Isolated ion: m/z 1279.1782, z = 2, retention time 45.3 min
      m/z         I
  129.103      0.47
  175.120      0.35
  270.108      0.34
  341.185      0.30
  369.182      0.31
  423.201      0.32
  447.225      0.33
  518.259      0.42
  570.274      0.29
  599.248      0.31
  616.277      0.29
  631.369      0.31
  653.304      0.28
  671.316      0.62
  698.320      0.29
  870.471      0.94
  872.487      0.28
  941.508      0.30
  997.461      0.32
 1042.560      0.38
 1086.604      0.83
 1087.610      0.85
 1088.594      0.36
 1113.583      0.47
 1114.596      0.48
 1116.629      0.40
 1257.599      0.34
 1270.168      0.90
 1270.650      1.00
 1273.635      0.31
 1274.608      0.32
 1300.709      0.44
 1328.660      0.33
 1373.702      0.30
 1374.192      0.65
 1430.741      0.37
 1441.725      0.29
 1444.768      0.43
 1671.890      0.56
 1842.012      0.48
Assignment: HGIDFTPNDFIAIGTDVLKVEQK
Confidence: 90%
Modified residues: none | Theoretical neutral mass: 2556.3224 Da | Measured neutral mass: 2556.342 Da | Residues whose order the peaks leave open: H1-D4, P7-D9, F10-I11, G14-L18, K19-K23
Fragment annotation: 1270.650 -> precursor-NH3++, 1270.168 -> precursor-H2O++, 671.316 -> b6, 129.103 -> y1-H2O, 1116.629 -> y10, 1257.599 -> b11, 1328.660 -> b12, 447.225 -> internal-DFIA, 423.201 -> b4, 997.461 -> b9, 631.369 -> y5, 570.274 -> b5, 1441.725 -> b13, 653.304 -> b6-H2O

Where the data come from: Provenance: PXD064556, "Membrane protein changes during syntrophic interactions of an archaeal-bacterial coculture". Organisms in this study: Nitratidesulfovibrio vulgaris str. Hildenborough and Methanococcus maripaludis S2. Sample conditions: material: whole cells; medium: CCMA medium, anaerobic, 37 °C; time: stationary phase. The protein sample was treated with trypsin for digestion. Instrument: Orbitrap Exploris 480; fragmentation: HCD.